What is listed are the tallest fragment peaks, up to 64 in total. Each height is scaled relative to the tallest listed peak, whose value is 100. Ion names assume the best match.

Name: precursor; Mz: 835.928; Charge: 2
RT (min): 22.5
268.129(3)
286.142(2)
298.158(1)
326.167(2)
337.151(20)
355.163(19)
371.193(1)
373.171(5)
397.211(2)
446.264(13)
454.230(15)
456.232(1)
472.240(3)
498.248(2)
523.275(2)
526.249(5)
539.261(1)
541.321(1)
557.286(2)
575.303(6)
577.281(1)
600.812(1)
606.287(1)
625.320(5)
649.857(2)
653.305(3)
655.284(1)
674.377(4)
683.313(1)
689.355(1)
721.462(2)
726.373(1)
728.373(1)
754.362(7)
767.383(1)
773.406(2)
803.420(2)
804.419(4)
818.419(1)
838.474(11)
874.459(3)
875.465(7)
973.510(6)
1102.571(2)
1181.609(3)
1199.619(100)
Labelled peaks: 446.264 (y4); 575.303 (y5); 674.377 (y6); 803.420 (y7); 874.459 (y8); 973.510 (y9); 1102.571 (y10); 1199.619 (y11); 649.857 (y12++); 286.142 (b3); 373.171 (b4); 472.240 (b5); 1181.609 (y11-H2O); 728.373 (y14-NH3++); 268.129 (b3-H2O); 355.163 (b4-H2O); 454.230 (b5-H2O); 371.193 (int. SSVP); 397.211 (int. PEVA); 625.320 (int. PEVAEV)
Candidates:
#1 (fo)-GLSSVPEVAEVEPTTK (confidence 85%)
#2 another sequence or form (confidence 15%)
Modified residues: formylation on the N-terminus
Chemical formula: C72H119N17O28
Share of listed intensity explained: 70%
Bond coverage: 10 of 15
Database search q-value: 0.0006
Organism: Mus musculus

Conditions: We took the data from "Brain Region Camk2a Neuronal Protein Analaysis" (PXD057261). Taxon: Mus musculus. Brain tissue sonicated in urea/SDS lysis buffer, lipid and nucleic acid removal, pre-clearing, enrichment of azide-labelled proteins on DBCO agarose beads, digestion, desalting; nanoElute C18 25 cm, 32 min gradient, timsTOF Pro DDA-PASEF. Conditions of this sample: extract: BONCAT-labelled protein enrichment (DBCO beads). Proteins were subjected to digestion with trypsin. Spectra were acquired on timsTOF Pro.